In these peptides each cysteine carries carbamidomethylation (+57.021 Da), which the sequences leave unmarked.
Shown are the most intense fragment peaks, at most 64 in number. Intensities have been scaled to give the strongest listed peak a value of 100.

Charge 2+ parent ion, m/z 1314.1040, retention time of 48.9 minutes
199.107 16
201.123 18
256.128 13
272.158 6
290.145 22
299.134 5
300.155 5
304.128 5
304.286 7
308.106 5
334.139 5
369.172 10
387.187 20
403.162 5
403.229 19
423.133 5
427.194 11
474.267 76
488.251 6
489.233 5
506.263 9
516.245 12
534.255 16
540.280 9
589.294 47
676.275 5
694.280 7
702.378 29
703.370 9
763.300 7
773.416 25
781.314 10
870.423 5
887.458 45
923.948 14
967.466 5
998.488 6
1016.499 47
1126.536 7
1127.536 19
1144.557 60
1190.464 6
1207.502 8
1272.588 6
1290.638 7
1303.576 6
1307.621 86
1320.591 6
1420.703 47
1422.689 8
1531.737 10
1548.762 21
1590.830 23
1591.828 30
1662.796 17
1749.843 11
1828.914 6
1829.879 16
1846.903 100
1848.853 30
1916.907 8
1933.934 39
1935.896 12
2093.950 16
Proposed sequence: SLADFCSPSNQLYQENALDALDR (prob. 0.99)
Chemical formula: C111H171N31O41S; Calculated mass: 2626.1969 Da; Cleavages seen: 20 of 22; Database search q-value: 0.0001; From protein: Putative anonymous antigen-1 (TGGT1_312630, S7W1P0); Location: 37-59; Protein's organism: Toxoplasma gondii; Precursor neutral mass: 2626.193 Da; Residues the ladder does not order: S1-L2, D22-R23
Peak annotations: 201.123: b2, 272.158: b3, 290.145: y2, 299.134: int PSN, 300.155: int LAD, 308.106: int FC, 334.139: int ADF, 387.187: b4, 403.229: y3, 423.133: int DFC, 427.194: int PSNQ, 474.267: y4, 506.263: a5, 516.245: b5-H2O, 534.255: b5, 540.280: int PSNQL, 589.294: y5, 676.275: b6-H2O, 694.280: b6, 702.378: y6, 763.300: b7-H2O, 773.416: y7, 781.314: b7, 870.423: y8-NH3, 887.458: y8, 923.948: y16++, 967.466: y17++, 998.488: y9-H2O, 1016.499: y9, 1127.536: y10-NH3, 1144.557: y10, 1207.502: b11, 1307.621: y11, 1320.591: b12, 1420.703: y12, 1531.737: y13-NH3, 1548.762: y13, 1662.796: y14, 1749.843: y15, 1829.879: y16-NH3, 1846.903: y16, 1916.907: y17-NH3, 1933.934: y17, 2093.950: y18

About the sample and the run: The sample material stems from Toxoplasma gondii GT1. Sample details: material: tachyzoites. The proteins underwent trypsin digestion. These spectra were measured on Q Exactive.